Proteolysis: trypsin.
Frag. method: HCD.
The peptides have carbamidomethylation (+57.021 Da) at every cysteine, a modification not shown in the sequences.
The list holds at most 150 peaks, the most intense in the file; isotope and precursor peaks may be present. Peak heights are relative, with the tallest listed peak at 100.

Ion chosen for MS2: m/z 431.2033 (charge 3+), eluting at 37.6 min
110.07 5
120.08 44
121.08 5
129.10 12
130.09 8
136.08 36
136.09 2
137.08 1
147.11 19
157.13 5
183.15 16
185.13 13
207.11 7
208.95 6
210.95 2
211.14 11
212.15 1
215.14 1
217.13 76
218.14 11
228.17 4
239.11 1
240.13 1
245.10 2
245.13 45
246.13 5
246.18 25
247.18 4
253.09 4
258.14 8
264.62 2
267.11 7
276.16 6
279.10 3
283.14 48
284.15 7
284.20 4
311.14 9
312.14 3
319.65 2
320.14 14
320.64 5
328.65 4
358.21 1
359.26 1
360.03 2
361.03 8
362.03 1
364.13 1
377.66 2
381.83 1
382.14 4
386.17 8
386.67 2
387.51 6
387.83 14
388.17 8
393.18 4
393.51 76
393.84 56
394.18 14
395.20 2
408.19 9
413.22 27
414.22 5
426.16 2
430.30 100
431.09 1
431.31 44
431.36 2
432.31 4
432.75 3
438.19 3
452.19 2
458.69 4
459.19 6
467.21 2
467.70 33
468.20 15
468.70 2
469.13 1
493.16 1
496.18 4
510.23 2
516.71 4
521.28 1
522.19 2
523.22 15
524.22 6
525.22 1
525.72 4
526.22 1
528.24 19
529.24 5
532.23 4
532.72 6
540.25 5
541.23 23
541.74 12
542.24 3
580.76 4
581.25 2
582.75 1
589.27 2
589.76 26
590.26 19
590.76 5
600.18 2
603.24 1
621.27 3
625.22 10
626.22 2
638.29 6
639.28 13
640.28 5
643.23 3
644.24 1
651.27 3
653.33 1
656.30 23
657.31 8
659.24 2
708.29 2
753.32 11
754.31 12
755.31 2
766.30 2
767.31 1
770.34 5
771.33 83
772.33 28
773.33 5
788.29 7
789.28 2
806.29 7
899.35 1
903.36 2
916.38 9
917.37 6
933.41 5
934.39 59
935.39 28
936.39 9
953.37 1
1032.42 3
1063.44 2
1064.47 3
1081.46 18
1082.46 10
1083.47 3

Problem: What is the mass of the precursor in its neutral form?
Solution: Neutral mass = 3 × (m/z − 1.00728) = 1290.588 Da.

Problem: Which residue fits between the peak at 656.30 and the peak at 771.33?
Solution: The gap comes to 115.03. The residue that fits is asparagine (N) with deamidation, residue mass 115.03.

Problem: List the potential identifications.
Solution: {"LPFYN[+0.9840]QDHEK": "99%"}

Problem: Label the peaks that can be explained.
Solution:
| m/z | ion |
|---|---|
| 110.07 | imm H |
| 120.08 | imm F |
| 121.08 | imm F M+1 |
| 129.10 | y1-18 |
| 130.09 | y1-17 |
| 136.08 | imm Y |
| 137.08 | imm Y M+1 |
| 147.11 | y1 |
| 183.15 | a2 |
| 207.11 | y3(2+) |
| 211.14 | b2 |
| 212.15 | b2 M+1 |
| 217.13 | int. PF-28 |
| 218.14 | int. PF-28 M+1 |
| 239.11 | int. HE-28 |
| 245.13 | int. PF |
| 246.13 | int. PF M+1 |
| 253.09 | int. DH |
| 258.14 | y2-18 |
| 264.62 | y4(2+) |
| 267.11 | int. HE |
| 276.16 | y2 |
| 279.10 | int. YN[+0.9840] |
| 283.14 | int. FY-28 |
| 284.15 | int. FY-28 M+1 |
| 311.14 | int. FY |
| 312.14 | int. FY M+1 |
| 319.65 | y5-18(2+) |
| 320.14 | y5-17(2+) |
| 320.64 | y5-17(2+) M+1 |
| 328.65 | y5(2+) |
| 358.21 | b3 |
| 364.13 | int. DHE-18 |
| 377.66 | y6-17(2+) |
| 382.14 | int. DHE |
| 386.17 | y6(2+) |
| 386.67 | y6(2+) M+1 |
| 393.51 | y9(3+) |
| 393.84 | y9(3+) M+1 |
| 394.18 | y9(3+) M+2 |
| 395.20 | y3-18 |
| 408.19 | int. PFY |
| 413.22 | y3 |
| 414.22 | y3 M+1 |
| 426.16 | int. FYN[+0.9840] |
| 458.69 | y7-18(2+) |
| 459.19 | y7-17(2+) |
| 467.70 | y7(2+) |
| 468.20 | y7(2+) M+1 |
| 468.70 | y7(2+) M+2 |
| 496.18 | int. N[+0.9840]QDH |
| 510.23 | y4-18 |
| 521.28 | b4 |
| 522.19 | int. YN[+0.9840]QD |
| 523.22 | int. PFYN[+0.9840] |
| 524.22 | int. PFYN[+0.9840] M+1 |
| 528.24 | y4 |
| 529.24 | y4 M+1 |
| 532.23 | y8-18(2+) |
| 532.72 | y8-17(2+) |
| 541.23 | y8(2+) |
| 541.74 | y8(2+) M+1 |
| 542.24 | y8(2+) M+2 |
| 580.76 | y9-18(2+) |
| 589.76 | y9(2+) |
| 590.26 | y9(2+) M+1 |
| 590.76 | y9(2+) M+2 |
| 638.29 | y5-18 |
| 639.28 | y5-17 |
| 640.28 | y5-17 M+1 |
| 651.27 | int. PFYN[+0.9840]Q |
| 656.30 | y5 |
| 657.31 | y5 M+1 |
| 753.32 | y6-18 |
| 754.31 | y6-17 |
| 755.31 | y6-17 M+1 |
| 766.30 | int. PFYN[+0.9840]QD |
| 771.33 | y6 |
| 772.33 | y6 M+1 |
| 773.33 | y6 M+2 |
| 916.38 | y7-18 |
| 934.39 | y7 |
| 935.39 | y7 M+1 |
| 936.39 | y7 M+2 |
| 1063.44 | y8-18 |
| 1081.46 | y8 |
| 1082.46 | y8 M+1 |
| 1083.47 | y8 M+2 |